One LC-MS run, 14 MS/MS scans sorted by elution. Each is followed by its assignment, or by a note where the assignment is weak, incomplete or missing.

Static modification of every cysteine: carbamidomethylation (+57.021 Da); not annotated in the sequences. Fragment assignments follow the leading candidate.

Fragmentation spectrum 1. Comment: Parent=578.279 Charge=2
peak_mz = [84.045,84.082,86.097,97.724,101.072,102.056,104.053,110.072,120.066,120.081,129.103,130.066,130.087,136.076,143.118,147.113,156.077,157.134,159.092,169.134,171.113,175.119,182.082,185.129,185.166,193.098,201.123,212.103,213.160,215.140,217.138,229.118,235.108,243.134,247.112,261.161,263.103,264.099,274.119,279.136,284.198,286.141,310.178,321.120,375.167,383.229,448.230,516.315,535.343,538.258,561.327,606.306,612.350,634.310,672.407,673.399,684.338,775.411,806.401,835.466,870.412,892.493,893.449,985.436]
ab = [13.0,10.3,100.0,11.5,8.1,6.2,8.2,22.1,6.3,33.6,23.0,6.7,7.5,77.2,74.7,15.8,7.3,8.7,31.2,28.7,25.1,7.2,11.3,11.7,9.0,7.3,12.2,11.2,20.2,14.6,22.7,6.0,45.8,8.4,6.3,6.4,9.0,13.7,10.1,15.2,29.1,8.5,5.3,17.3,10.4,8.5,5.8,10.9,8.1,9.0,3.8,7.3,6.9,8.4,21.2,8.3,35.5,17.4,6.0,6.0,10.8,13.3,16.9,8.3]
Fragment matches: y1 (147.113), y2 (310.178), y5 (684.338), y6 (870.412), y7 (985.436), b2 (171.113), b3 (286.141), y1-H2O (129.103), y1-NH3 (130.087), a2 (143.118), internal PNY (375.167), immonium K-NH3 (84.082), immonium L/I (86.097), immonium Y (136.076), immonium W (159.092)
Likeliest peptide: GIDWPNYYK
Estimated confidence: 0.70
Alternative assignments: another sequence or form [0.30]

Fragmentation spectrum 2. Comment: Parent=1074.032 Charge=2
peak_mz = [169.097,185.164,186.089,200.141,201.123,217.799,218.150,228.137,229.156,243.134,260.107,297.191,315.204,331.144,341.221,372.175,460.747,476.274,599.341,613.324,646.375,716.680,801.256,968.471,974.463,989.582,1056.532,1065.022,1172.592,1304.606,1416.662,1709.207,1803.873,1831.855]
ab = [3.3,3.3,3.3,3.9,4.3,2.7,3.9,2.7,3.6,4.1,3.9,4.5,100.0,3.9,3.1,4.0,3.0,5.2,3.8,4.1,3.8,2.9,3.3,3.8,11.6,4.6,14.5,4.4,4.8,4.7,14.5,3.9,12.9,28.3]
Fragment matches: y2 (218.150), y3 (315.204), b8 (974.463), b10 (1172.592), b12 (1416.662), y2-H2O (200.141), y2-NH3 (201.123), y3-H2O (297.191), precursor-H2O++ (1065.022), internal PA (169.097), internal IE (243.134)
Likeliest peptide: LMSIEREDVVEDMQ(+0.98)GVPAK
Estimated confidence: 0.40
Alternative assignments: LMSIEREDVVEDMQGVPAK at M+1 [0.40]; another sequence or form [0.20]
Either deamidation, or the instrument picked a heavier isotope.

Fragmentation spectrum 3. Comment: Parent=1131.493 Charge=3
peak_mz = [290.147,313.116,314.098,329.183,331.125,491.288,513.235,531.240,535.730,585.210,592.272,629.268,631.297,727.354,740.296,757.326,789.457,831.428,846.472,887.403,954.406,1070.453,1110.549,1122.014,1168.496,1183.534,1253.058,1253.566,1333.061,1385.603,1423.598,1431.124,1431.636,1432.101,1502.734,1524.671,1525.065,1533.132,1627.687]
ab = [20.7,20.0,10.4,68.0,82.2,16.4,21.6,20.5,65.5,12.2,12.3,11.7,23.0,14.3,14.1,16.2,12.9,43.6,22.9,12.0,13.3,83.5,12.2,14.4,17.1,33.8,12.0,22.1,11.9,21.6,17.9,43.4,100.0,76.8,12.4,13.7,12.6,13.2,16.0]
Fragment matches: y2 (290.147), y5 (629.268), y6 (757.326), y9 (1070.453), y9++ (535.730), y10 (1183.534), y10++ (592.272), y12 (1385.603), y15 (1627.687), y24++ (1253.058), y25++ (1333.061), y27++ (1431.124), b3 (329.183), b5 (531.240), b7 (727.354), b8 (887.403), y6-NH3 (740.296), b5-H2O (513.235), b14-NH3 (1431.636), internal QSD-H2O (313.116), internal QSD (331.125), y24++ M+1 (1253.566)
Likeliest peptide: SIQSDPVCGINGGYNMAGNASDLPTDQSHDDR at M+1
Estimated confidence: 0.80
Alternative assignments: SIQSDPVCGIN(+0.98)GGYNMAGNASDLPTDQSHDDR [0.05]; another sequence or form [0.15]
Either deamidation, or the instrument picked a heavier isotope.

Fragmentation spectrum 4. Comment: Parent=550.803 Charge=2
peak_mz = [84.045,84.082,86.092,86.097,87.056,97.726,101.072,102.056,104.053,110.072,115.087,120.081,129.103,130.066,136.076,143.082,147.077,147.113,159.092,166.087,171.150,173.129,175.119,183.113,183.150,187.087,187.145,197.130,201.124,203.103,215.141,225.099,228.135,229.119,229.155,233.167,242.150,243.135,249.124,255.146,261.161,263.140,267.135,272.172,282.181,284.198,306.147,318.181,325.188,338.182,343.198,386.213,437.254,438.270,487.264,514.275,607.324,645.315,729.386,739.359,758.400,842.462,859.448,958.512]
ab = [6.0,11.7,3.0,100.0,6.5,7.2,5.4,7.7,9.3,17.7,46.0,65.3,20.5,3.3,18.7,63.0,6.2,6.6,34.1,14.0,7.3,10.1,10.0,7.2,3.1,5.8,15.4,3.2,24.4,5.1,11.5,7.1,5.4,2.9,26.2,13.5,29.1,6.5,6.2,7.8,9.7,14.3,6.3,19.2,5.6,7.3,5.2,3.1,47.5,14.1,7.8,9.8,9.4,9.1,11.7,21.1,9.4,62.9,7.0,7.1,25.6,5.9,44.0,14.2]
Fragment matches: y1 (175.119), y2 (272.172), y3 (386.213), y4 (514.275), y5 (645.315), y6 (758.400), y7 (859.448), y8 (958.512), b1 (143.082), b2 (242.150), b3 (343.198), y2-NH3 (255.146), b3-H2O (325.188), b4-H2O (438.270), a1 (115.087), internal VT-CO (173.129), internal VT-H2O (183.113), internal TI-CO (187.145), internal TI-H2O (197.130), internal VT (201.124), internal TI (215.141), immonium Q-NH3 (84.045), immonium L/I (86.097), immonium N (87.056), immonium Q (101.072), immonium M (104.053)
Likeliest peptide: (+43.01)-VVTIMQNPR
Estimated confidence: 0.85
Alternative assignments: another sequence or form [0.15]
Modifications: carbamylation on the N-terminus
Calculated mass: 1099.5808 Da
Intensity explained: 59%

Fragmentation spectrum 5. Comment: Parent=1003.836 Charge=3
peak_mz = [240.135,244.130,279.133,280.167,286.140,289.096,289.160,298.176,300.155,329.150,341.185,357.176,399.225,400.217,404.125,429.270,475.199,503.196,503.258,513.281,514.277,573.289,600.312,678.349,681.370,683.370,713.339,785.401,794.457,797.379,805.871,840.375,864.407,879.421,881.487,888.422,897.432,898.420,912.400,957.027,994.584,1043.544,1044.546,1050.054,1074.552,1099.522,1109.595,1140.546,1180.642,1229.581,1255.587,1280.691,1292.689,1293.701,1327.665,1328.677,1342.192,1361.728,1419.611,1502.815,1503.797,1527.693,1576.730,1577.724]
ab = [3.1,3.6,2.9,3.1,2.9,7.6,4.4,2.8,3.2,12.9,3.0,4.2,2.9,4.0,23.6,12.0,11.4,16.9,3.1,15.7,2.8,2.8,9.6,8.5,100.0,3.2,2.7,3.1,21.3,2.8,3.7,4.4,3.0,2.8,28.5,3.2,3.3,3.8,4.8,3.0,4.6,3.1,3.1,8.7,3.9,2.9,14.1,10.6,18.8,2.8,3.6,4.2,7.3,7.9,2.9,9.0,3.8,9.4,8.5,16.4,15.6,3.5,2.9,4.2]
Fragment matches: y5 (513.281), y7 (681.370), y7++ (341.185), y8 (794.457), y9 (881.487), y10 (994.584), y11 (1109.595), y12 (1180.642), y13 (1293.701), b3 (357.176), b11 (1140.546), b12 (1255.587), b15 (1527.693), b16-H2O++ (805.871), b22-NH3++ (1099.522), internal SLP-H2O (280.167), internal SLP (298.176), internal IAD (300.155)
Likeliest peptide: NELFHGATNGVDNGTTSIADLSLPAPSGPR at M+1
Estimated confidence: 0.85
Alternative assignments: another sequence or form [0.15]
Modifications: none
Calculated mass: 3007.4635 Da
Intensity explained: 47%

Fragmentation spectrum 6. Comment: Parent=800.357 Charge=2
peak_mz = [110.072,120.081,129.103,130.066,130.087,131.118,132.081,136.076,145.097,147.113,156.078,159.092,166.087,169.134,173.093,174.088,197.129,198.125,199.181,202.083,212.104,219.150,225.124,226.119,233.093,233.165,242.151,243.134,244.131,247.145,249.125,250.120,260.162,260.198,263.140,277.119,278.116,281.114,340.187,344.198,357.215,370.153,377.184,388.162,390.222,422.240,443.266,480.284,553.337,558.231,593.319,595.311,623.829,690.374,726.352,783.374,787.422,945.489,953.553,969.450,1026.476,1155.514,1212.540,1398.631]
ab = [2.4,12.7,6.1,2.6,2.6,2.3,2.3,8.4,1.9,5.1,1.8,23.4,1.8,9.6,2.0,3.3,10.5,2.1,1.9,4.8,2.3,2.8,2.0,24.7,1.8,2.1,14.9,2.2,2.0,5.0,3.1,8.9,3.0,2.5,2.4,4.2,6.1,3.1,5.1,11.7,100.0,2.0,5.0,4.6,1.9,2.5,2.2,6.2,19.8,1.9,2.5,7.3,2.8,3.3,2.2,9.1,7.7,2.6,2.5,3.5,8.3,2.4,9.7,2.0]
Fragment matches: y1 (147.113), y2 (260.198), y4 (480.284), y5 (595.311), y6 (726.352), y7 (783.374), y8 (969.450), y9 (1026.476), y10 (1155.514), y11 (1212.540), y12 (1398.631), b2 (202.083), b3 (388.162), y1-H2O (129.103), y1-NH3 (130.087), b3-H2O (370.153), a2 (174.088), immonium Y (136.076), immonium W (159.092)
Likeliest peptide: NSWGEGWGMN(+0.98)GYIK
Estimated confidence: 0.99
Alternative assignments: none close
Modifications: deamidation on N10
Calculated mass: 1598.6824 Da
Intensity explained: 26%

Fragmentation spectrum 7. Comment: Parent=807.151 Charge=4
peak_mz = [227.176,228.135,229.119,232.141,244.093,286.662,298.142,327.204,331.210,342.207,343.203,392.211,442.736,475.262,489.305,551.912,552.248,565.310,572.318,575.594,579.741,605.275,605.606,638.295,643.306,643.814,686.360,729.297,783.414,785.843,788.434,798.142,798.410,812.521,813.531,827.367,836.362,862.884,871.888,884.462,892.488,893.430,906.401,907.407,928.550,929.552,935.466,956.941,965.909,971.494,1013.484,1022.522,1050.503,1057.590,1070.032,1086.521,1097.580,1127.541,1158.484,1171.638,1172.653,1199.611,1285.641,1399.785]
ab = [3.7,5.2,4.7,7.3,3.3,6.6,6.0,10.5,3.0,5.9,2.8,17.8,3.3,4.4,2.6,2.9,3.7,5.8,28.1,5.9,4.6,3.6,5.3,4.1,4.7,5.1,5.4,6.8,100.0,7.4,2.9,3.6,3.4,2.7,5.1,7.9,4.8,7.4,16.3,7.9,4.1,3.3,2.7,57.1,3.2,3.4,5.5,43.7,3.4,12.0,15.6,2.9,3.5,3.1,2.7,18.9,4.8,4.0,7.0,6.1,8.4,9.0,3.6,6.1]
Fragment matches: y2 (232.141), y3 (331.210), y5 (475.262), y6 (572.318), y6++ (286.662), y7 (686.360), y8 (783.414), y8++ (392.211), y9 (884.462), y9++ (442.736), y10 (971.494), y11 (1086.521), y12 (1199.611), b8 (906.401), b10 (1158.484), b10++ (579.741), b13++ (729.297), b14++ (785.843), b15++ (836.362), b16++ (871.888), b17++ (907.407), b17+++ (605.275), b18++ (956.941), b18+++ (638.295), b19++ (1013.484), b20++ (1070.032), b21++ (1127.541), b15-H2O++ (827.367), b16-H2O++ (862.884), internal IL (227.176), internal DI (229.119), b17+++ M+1 (605.606)
Likeliest peptide: YDDGDRIAHDPSDITAAVILDSTPNPGSVGR at M+1
Estimated confidence: 0.99
Alternative assignments: none close
Modifications: none
Calculated mass: 3223.5382 Da
Intensity explained: 75%

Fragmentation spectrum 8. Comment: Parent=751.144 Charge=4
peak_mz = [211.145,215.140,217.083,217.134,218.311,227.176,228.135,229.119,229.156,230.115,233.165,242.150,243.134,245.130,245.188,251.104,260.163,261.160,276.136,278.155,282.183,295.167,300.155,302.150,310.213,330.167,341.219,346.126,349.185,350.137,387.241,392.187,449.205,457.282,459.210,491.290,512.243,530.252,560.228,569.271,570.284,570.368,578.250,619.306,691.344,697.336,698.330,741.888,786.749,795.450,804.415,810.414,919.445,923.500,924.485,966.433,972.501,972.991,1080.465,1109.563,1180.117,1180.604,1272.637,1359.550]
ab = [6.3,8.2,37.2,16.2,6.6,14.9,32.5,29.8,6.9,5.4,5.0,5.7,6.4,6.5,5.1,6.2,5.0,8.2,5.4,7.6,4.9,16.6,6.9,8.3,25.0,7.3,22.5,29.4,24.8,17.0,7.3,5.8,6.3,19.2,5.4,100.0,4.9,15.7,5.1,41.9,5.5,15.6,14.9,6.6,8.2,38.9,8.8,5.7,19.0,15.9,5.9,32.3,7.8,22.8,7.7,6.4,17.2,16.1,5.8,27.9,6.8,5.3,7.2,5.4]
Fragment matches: y7 (795.450), y8 (924.485), y17++ (972.501), y21+++ (786.749), b2 (217.083), b3 (346.126), b4 (459.210), b5 (530.252), b5-H2O (512.243)
Likeliest peptide: TDEIAIPFGITVDFDTVNKEPHTATLR at M+1
Estimated confidence: 0.50
Alternative assignments: TDEIAIPFGITVDFDTVN(+0.98)KEPHTATLR [0.35]
Either deamidation, or the instrument picked a heavier isotope.

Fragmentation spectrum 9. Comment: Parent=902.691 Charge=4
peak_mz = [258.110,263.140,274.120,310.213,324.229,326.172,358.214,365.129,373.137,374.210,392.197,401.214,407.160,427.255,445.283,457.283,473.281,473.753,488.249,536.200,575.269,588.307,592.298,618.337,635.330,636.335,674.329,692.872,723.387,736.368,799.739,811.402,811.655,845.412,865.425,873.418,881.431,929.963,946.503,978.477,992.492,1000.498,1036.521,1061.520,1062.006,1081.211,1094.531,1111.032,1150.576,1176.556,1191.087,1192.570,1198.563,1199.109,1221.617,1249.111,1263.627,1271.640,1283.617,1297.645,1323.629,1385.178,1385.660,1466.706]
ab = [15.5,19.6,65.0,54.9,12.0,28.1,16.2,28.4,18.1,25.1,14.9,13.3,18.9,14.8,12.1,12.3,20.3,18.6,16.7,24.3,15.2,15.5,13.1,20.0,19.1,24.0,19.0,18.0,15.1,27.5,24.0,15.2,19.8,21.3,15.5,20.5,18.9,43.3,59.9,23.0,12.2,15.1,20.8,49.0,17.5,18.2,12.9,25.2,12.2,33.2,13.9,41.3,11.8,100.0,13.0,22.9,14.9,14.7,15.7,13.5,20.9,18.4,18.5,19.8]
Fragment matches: y4 (392.197), y7 (723.387), y11++ (618.337), y15++ (873.418), y16++ (929.963), y18++ (1036.521), y20++ (1150.576), y21++ (1199.109), y21+++ (799.739), y22++ (1263.627), y24++ (1385.178), y25++ (1466.706), y28+++ (1081.211), b3 (365.129), b5 (575.269), b6 (674.329), y5-NH3 (488.249), internal PIV (310.213), internal PLD (326.172), internal FPI (358.214), internal DQE (373.137), internal YDQ (407.160), internal FPIV (457.283), internal PIVY (473.281), internal YDQE (536.200), internal PIVYD (588.307)
Likeliest peptide: GCFPIVYDQEPLDNVLEEHDQRLDFALGMGK at M+2
Estimated confidence: 0.90
Alternative assignments: none close
Modifications: only the fixed ones
Calculated mass: 3604.6967 Da
Intensity explained: 43%

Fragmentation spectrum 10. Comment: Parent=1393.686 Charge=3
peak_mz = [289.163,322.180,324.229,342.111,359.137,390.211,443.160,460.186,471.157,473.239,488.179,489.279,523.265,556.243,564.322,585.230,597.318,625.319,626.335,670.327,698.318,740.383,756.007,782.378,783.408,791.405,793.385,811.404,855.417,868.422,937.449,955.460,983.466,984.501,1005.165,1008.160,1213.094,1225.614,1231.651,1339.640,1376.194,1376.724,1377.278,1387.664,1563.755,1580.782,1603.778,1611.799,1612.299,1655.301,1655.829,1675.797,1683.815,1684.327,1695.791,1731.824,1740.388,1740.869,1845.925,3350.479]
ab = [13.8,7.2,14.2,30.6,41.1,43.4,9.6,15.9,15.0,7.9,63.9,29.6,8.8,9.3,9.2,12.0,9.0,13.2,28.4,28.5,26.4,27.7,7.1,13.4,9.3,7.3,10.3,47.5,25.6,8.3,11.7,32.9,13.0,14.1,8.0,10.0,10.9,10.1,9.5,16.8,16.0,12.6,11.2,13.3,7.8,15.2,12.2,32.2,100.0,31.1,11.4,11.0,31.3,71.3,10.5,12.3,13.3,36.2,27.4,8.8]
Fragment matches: y2 (289.163), y3 (390.211), y4 (489.279), y5 (626.335), y6 (740.383), y7 (855.417), y8 (983.466), y10 (1225.614), y11 (1339.640), y11++ (670.327), y13 (1580.782), y14 (1695.791), y27++ (1611.799), y28++ (1655.301), y29++ (1683.815), y30++ (1740.388), b3 (359.137), b4 (488.179), b5 (585.230), b6 (698.318), b7 (811.404), b8 (868.422), b9 (955.460), y13-NH3 (1563.755), y13-NH3++ (782.378), y30-NH3++ (1731.824), b7-H2O (793.385), b9-H2O (937.449), a4 (460.186), a7 (783.408), internal PIL (324.229), internal PFEV (473.239), y27++ M+1 (1612.299), y29++ M+1 (1684.327)
Likeliest peptide: WGDEPILGSPFEVNIVETQQELDQLNELQDNHVTNR at M+2
Estimated confidence: 0.55
Alternative assignments: WGDEPILGSPFEVN(+0.98)IVETQQELDQLNELQDNHVTNR at M+1 [0.30]; WGDEPILGSPFEVNIVETQQ(+0.98)ELDQLNELQDNHVTNR at M+1 [0.05]; WGDEPILGSPFEVNIVETQ(+0.98)QELDQLNELQDNHVTNR at M+1 [0.05]
Either deamidation, or the instrument picked a heavier isotope.

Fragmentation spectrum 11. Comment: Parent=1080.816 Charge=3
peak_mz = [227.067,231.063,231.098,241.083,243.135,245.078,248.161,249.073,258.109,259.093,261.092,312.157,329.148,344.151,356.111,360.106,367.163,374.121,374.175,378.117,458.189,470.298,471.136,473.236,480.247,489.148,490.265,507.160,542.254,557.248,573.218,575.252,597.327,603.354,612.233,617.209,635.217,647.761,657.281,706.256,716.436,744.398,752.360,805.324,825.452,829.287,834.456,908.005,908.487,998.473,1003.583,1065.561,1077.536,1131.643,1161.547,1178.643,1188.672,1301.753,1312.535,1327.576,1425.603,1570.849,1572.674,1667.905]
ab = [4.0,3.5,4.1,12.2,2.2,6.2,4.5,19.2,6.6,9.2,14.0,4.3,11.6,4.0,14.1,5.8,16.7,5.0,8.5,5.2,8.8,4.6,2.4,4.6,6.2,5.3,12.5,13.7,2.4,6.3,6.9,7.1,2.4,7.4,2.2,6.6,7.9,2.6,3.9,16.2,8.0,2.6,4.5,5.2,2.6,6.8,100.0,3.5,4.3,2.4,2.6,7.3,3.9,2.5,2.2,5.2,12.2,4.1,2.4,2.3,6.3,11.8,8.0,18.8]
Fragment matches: y2 (249.073), y3 (378.117), y4 (507.160), y5 (635.217), y6 (706.256), y7 (805.324), b2 (261.092), b3 (374.175), b5 (575.252), y2-H2O (231.063), y3-H2O (360.106), y4-H2O (489.148), y5-H2O (617.209), b12-NH3 (1327.576), internal AQE (329.148), internal DEE-H2O (356.111), internal DEE (374.121), internal AQEE (458.189), internal KELV (470.298)
Likeliest peptide: MELSNPSELDDLLDEEAYKELVAQEEDD at M+1
Estimated confidence: 0.80
Alternative assignments: MELSN(+0.98)PSELDDLLDEEAYKELVAQEEDD [0.10]
Either deamidation, or the instrument picked a heavier isotope.

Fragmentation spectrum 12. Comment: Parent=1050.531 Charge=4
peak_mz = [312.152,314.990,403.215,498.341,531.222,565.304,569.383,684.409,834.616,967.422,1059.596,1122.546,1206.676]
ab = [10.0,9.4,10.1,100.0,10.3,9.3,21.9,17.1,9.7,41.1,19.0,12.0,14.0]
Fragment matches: y4 (498.341), y5 (569.383), y6 (684.409), y9 (1059.596), y10 (1206.676), b5 (565.304), b22++ (1122.546)
Likeliest peptide: TNHLVTVEGGWPHFGVGAEIAATVMESEAFDFLDAPIIR at M+2
Estimated confidence: 0.50
Alternative assignments: TN(+0.98)HLVTVEGGWPHFGVGAEIAATVMESEAFDFLDAPIIR at M+1 [0.05]; another sequence or form [0.45]
Either deamidation, or the instrument picked a heavier isotope.

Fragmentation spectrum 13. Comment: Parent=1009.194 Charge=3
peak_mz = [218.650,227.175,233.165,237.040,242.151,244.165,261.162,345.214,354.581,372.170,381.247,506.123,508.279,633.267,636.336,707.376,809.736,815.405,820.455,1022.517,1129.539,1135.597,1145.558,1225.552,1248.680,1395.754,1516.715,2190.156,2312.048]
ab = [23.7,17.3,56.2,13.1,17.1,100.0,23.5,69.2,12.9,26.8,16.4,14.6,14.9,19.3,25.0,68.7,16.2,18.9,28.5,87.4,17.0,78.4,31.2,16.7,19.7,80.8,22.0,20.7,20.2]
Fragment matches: y2 (244.165), y3 (345.214), y4 (508.279), y5 (636.336), y6 (707.376), y7 (820.455), y9 (1022.517), y10 (1135.597), y11 (1248.680), y12 (1395.754), b2 (227.175), b10 (1145.558), b13 (1516.715), b4-H2O (381.247), internal IF-CO (233.165), internal QI (242.151), internal IF (261.162), internal WGQ (372.170)
Likeliest peptide: LLTALNECTEWGQIFILDSLAQYTPK at M+1
Estimated confidence: 0.99
Alternative assignments: none close
Modifications: only the fixed ones
Calculated mass: 3023.5314 Da
Intensity explained: 80%

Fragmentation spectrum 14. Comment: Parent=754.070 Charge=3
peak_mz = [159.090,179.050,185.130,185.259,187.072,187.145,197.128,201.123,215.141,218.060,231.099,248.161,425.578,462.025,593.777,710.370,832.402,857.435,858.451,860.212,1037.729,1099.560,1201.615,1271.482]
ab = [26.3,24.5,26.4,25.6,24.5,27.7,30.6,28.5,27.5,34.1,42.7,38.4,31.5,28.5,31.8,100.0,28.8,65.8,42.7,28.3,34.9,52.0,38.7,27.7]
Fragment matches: y2 (248.161), y6 (710.370), y7 (857.435), y9 (1099.560), b2 (201.123), b7 (832.402)
Likeliest peptide: LSTICEQLITELFGELYTK at M+2
Estimated confidence: 0.90
Alternative assignments: none close
Modifications: only the fixed ones
Calculated mass: 2257.1552 Da
Intensity explained: 36%

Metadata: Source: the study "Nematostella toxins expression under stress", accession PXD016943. Taxonomy: Nematostella vectensis. The study asks how abiotic stress affects venom (toxin) production in the sea anemone Nematostella vectensis from populations along a latitudinal cline. For proteomics, female polyps from a Massachusetts and a North Carolina population were exposed to a combined stress (heat, salinity, UV) or kept at control conditions, and their proteomes were compared by label-free quantification, with control and stress samples run in pairs and technical triplicates. Sample details: material: whole polyps (3 females pooled); strain: North Carolina population; treatment: control (20 °C, normal conditions). Enzyme used for proteolysis: trypsin. MS instrument: Q Exactive | fragmentation: HCD.